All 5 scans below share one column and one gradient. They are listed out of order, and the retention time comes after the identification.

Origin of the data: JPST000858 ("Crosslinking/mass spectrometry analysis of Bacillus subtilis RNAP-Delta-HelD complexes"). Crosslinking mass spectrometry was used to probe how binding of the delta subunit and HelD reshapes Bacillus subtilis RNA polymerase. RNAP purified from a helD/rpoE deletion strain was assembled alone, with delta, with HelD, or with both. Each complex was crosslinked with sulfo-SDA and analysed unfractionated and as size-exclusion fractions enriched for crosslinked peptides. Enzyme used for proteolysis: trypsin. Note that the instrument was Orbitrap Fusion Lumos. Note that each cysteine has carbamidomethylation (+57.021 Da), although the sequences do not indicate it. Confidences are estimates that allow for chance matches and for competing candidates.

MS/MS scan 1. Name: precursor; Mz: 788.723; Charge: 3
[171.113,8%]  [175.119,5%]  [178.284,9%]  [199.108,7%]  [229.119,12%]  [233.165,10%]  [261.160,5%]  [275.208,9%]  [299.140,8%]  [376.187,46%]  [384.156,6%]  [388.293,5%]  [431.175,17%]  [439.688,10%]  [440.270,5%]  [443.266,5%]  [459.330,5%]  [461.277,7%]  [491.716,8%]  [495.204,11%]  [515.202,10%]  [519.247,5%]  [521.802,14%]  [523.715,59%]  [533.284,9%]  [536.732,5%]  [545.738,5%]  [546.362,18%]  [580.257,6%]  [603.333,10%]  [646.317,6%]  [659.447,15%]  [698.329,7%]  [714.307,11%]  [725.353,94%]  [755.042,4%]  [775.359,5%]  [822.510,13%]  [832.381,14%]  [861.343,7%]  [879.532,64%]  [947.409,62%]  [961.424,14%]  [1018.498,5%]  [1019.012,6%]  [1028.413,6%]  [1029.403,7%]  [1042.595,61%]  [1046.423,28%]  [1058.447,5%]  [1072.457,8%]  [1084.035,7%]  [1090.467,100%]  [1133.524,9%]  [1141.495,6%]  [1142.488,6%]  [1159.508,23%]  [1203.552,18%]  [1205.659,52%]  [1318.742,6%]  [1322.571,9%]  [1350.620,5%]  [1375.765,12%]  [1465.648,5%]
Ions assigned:
275.208,y2+
388.293,y3+
459.330,y4+
546.362,y5+
659.447,y6+
822.510,y7+
879.532,y8+
440.270,y8++
1042.595,y9+
521.802,y9++
1205.659,y10+
603.333,y10++
1318.742,y11+
1375.765,y12+
1019.012,y18++
755.042,y20+++
199.108,b2+
714.307,b7+
861.343,b8+
1046.423,b10+
1159.508,b11+
1322.571,b12+
1028.413,b10-H2O+
1029.403,b10-NH3+
1141.495,b11-H2O+
1142.488,b11-NH3+
171.113,a2+
384.156,int(YYG)
Peptide: TPEGSQNM(+15.99)QGLYYGYLSALKK (highly likely, 95%)
RT: 41.7 min

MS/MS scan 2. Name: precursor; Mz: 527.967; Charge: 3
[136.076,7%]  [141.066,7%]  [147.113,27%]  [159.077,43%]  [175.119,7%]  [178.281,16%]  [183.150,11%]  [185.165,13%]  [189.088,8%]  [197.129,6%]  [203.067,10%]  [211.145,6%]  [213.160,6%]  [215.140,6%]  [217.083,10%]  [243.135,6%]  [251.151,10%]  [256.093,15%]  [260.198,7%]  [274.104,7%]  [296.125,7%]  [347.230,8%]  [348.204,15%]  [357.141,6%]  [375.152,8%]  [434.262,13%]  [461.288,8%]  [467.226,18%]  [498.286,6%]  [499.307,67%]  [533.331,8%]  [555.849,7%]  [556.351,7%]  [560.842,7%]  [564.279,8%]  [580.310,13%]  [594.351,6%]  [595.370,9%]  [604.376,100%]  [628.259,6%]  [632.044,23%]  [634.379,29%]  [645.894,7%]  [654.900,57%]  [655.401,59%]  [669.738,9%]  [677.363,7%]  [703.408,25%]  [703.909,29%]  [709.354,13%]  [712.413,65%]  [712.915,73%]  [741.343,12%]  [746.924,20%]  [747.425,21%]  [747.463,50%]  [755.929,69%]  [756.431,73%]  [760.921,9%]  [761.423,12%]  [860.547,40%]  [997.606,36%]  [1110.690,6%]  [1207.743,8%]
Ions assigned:
147.113,y1+
260.198,y2+
347.230,y3+
434.262,y4+
533.331,y5+
634.379,y6+
747.463,y7+
860.547,y8+
997.606,y9+
499.307,y9++
1110.690,y10+
555.849,y10++
1207.743,y11+
604.376,y11++
654.900,y12++
712.413,y13++
755.929,y14++
159.077,b2+
274.104,b3+
375.152,b4+
595.370,y11-H2O++
645.894,y12-H2O++
703.408,y13-H2O++
746.924,y14-H2O++
141.066,b2-H2O+
256.093,b3-H2O+
357.141,b4-H2O+
183.150,int(PI-CO)
189.088,int(DT-CO)
197.129,int(LT-H2O)
203.067,int(SD)
211.145,int(PI)
215.140,int(LT)
217.083,int(DT)
251.151,int(IH)
348.204,int(PIH)
461.288,int(PIHI)
556.351,y10++ M+1
655.401,y12++ M+1
703.909,y13-H2O++ M+1
712.915,y13++ M+1
747.425,y14-H2O++ M+1
756.431,y14++ M+1
Peptide: ASDTPIHILTVSSIK (almost certain, 99%)
RT: 38.2 min

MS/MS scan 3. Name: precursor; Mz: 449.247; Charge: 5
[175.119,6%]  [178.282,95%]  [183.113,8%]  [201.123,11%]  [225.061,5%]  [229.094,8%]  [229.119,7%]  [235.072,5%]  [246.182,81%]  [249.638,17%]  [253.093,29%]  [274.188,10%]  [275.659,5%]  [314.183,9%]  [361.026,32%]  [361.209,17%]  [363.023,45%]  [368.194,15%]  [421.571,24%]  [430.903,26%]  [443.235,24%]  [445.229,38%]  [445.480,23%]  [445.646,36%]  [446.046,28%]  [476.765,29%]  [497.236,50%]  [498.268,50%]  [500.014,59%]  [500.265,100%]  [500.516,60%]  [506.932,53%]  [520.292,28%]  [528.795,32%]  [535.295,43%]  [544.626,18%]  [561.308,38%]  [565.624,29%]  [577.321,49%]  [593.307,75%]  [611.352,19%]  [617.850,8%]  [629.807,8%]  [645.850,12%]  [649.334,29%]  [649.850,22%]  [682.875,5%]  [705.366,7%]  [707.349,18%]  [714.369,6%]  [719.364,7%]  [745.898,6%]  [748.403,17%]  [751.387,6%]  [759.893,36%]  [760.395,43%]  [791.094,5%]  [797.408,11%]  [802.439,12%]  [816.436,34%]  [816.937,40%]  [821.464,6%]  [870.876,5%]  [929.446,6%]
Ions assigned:
246.182,y2+
361.209,y3+
498.268,y4+
249.638,y4++
611.352,y5+
476.765,y10++
821.464,y16++
229.119,b2+
528.795,b9++
577.321,b10++
645.850,b11++
430.903,b11+++
759.893,b15++
506.932,b15+++
816.436,b16++
544.626,b16+++
368.194,b3-NH3+
751.387,b15-NH3++
201.123,a2+
445.646,parent-H2O^5
561.308,parent++++
229.094,int(GGGG)
760.395,b15++ M+1
816.937,b16++ M+1
Peptide: EVRDTSLRVPHGGGGIIHDVK (almost certain, 99%)
RT: 19.9 min

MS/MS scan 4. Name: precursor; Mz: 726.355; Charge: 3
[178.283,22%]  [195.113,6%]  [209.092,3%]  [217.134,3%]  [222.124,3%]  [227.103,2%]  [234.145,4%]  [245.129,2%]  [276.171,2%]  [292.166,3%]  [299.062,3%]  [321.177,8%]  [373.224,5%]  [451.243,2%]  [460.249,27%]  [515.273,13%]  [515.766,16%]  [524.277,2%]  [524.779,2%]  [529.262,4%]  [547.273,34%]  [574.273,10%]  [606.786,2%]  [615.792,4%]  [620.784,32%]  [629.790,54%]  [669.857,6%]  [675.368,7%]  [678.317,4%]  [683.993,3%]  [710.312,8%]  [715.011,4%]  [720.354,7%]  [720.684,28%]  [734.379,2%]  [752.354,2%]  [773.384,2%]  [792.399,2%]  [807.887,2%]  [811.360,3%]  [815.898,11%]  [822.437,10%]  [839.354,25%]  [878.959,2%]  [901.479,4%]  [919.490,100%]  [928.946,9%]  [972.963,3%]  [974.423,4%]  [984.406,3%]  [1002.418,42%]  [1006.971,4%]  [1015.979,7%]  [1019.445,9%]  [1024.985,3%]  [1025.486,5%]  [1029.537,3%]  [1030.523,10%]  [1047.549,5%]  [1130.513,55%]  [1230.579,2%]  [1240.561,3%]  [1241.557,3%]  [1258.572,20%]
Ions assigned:
234.145,y2+
321.177,y3+
547.273,y5+
675.368,y6+
822.437,y7+
919.490,y8+
460.249,y8++
1047.549,y9+
524.277,y9++
669.857,y11++
734.379,y12++
209.092,b2+
710.312,b6+
839.354,b7+
1002.418,b8+
1130.513,b9+
1258.572,b10+
629.790,b10++
678.317,b11++
815.898,b13++
928.946,b15++
1015.979,b17++
529.262,y5-H2O+
901.479,y8-H2O+
451.243,y8-H2O++
1029.537,y9-H2O+
1030.523,y9-NH3+
515.273,y9-H2O++
515.766,y9-NH3++
984.406,b8-H2O+
1240.561,b10-H2O+
620.784,b10-H2O++
1006.971,b17-H2O++
811.360,a7+
974.423,a8+
1230.579,a10+
720.354,parent-H2O+++
720.684,parent-NH3+++
217.134,int(PF-CO)
227.103,int(PE)
245.129,int(PF)
276.171,int(FK)
292.166,int(YK)
373.224,int(PFK)
524.779,y9++ M+1
1241.557,b10-H2O+ M+1
Peptide: (-17.03)-QPTERDEYKQPFKPESSK (almost certain, 99%)
RT: 18.7 min

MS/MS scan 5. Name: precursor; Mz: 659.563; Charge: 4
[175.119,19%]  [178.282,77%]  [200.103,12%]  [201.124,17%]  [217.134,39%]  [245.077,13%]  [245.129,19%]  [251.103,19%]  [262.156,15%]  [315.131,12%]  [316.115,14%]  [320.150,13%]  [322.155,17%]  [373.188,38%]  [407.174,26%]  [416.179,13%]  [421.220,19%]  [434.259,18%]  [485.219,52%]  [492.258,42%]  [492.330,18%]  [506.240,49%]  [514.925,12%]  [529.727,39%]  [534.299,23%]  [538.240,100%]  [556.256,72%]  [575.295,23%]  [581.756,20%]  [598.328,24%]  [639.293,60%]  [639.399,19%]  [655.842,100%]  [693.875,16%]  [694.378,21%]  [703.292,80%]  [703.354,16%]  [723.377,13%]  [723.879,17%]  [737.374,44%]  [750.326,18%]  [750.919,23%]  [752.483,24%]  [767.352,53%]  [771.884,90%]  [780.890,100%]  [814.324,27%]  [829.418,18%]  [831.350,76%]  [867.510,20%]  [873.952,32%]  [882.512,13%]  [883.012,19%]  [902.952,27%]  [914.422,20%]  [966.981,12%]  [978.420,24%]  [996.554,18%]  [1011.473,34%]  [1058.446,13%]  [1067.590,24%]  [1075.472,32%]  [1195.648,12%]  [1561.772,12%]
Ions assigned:
175.119,y1+
322.155,y2+
485.219,y3+
556.256,y4+
703.292,y5+
831.350,y6+
416.179,y6++
978.420,y7+
1075.472,y8+
538.240,y8++
581.756,y9++
492.330,b4+
639.399,b5+
752.483,b6+
867.510,b7+
434.259,b7++
996.554,b8+
1067.590,b9+
534.299,b9++
1195.648,b10+
598.328,b10++
655.842,b11++
737.374,b12++
780.890,b13++
829.418,b14++
902.952,b15++
966.981,b16++
421.220,y3-CH4SO+
492.258,y4-CH4SO+
639.293,y5-CH4SO+
767.352,y6-CH4SO+
814.324,y6-NH3+
914.422,y7-CH4SO+
1011.473,y8-CH4SO+
1058.446,y8-NH3+
506.240,y8-CH4SO++
529.727,y8-NH3++
771.884,b13-H2O++
200.103,int(AQ)
217.134,int(PF-CO)
245.077,int(DE)
245.129,int(PF)
251.103,int(YS)
315.131,int(AQD)
316.115,int(DEA)
373.188,int(PFQ)
Peptide: IKHLFIDEAQDYSPFQM(+15.99)AYM(+15.99)R (almost certain, 99%)
RT: 42.1 min